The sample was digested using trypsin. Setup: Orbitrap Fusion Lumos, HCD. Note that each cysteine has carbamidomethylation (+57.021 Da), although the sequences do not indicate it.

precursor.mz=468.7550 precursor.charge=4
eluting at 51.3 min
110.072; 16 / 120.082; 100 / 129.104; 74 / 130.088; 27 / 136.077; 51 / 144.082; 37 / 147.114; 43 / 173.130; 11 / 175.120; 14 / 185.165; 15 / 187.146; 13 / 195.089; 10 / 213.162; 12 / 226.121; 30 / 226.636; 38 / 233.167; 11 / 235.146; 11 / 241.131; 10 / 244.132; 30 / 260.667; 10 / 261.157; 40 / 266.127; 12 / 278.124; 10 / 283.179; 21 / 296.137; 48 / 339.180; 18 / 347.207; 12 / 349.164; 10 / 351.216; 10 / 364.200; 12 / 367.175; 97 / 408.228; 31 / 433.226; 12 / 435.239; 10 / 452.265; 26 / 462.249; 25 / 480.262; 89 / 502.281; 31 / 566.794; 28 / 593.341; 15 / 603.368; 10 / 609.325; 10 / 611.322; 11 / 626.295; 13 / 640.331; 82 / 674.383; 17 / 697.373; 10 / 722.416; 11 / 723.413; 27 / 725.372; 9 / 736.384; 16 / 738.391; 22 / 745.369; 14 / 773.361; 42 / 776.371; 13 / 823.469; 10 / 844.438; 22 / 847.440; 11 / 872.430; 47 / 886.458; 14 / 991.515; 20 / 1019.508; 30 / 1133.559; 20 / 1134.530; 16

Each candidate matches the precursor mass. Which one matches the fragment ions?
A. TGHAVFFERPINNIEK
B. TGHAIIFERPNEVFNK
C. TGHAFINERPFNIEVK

Which one? B, TGHAIIFERPNEVFNK. Number of matched b and y ions: 3 for A, 10 for B and 3 for C.

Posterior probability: 99%
Peak assignments: imm H = 110.072, imm F = 120.082, y1-H2O = 129.104, y1-NH3 = 130.088, y1 = 147.114, internal-GH = 195.089, y2-NH3 = 244.132, y2 = 261.157, internal-GHA = 266.127, b3-H2O = 278.124, b3 = 296.137, a4 = 339.180, b4-H2O = 349.164, b4 = 367.175, y3 = 408.228, internal-FER = 433.226, b8²⁺ = 435.239, a5 = 452.265, b5-H2O = 462.249, b5 = 480.262, y8²⁺ = 502.281, y9²⁺ = 566.794, b6 = 593.341, y10²⁺ = 640.331, b7-H2O = 722.416, y7 = 847.440